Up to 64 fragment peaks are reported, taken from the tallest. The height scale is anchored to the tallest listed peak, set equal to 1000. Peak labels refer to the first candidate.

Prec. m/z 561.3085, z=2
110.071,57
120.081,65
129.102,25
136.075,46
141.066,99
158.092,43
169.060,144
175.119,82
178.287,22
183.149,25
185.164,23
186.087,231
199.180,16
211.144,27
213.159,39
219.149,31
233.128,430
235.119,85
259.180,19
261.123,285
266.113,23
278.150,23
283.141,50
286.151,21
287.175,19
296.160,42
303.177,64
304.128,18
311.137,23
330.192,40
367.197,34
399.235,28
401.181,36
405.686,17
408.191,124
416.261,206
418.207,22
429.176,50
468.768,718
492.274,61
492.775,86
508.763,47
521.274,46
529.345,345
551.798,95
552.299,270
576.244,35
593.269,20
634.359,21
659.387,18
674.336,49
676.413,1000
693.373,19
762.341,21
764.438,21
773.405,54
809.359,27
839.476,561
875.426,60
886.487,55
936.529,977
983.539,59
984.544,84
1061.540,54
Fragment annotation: 175.119 = y1 +R; 303.177 = y2 +Q; 416.261 = y3 +L; 529.345 = y4 +I; 676.413 = y5 +F; 839.476 = y6 +Y; 936.529 = y7 +P; 468.768 = y7^2; 186.087 = b2 +AN; 283.141 = b3 +P; 593.269 = b5 +YF; 286.151 = y2-NH3; 399.235 = y3-NH3; 659.387 = y5-NH3; 169.060 = b2-NH3; 266.113 = b3-NH3; 429.176 = b4-NH3; 576.244 = b5-NH3; 158.092 = a2; 552.299 = precursor-H2O^2; 233.128 = int(PY-CO); 261.123 = int(PY); 311.137 = int(YF); 408.191 = int(PYF); 521.274 = int(PYFI); 634.359 = int(PYFIL); 120.081 = immonium F; 136.075 = immonium Y
Candidate peptides:
- ANPYFILQR [almost certain, 99%]
Precursor mass error: -0.4 ppm
Matched intensity: 80%
Bonds covered: 7 of 8
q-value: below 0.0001
From protein: TBC1 domain family member 9 (TBC1D9, Q6ZT07)
Species: Homo sapiens
Measured neutral mass: 1120.602 Da
Order not fixed by the main ion series: A1-N2

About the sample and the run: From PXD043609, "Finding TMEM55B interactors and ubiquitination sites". The origin of the sample is Homo sapiens. Conditions of this sample: strain: U2OS; material: cells; genotype: overexpression of TMEM55B-GFP; extract: GFP immunoprecipitation, gel bands. Protein digestion was performed with trypsin. Measured on Orbitrap Fusion Lumos (HCD).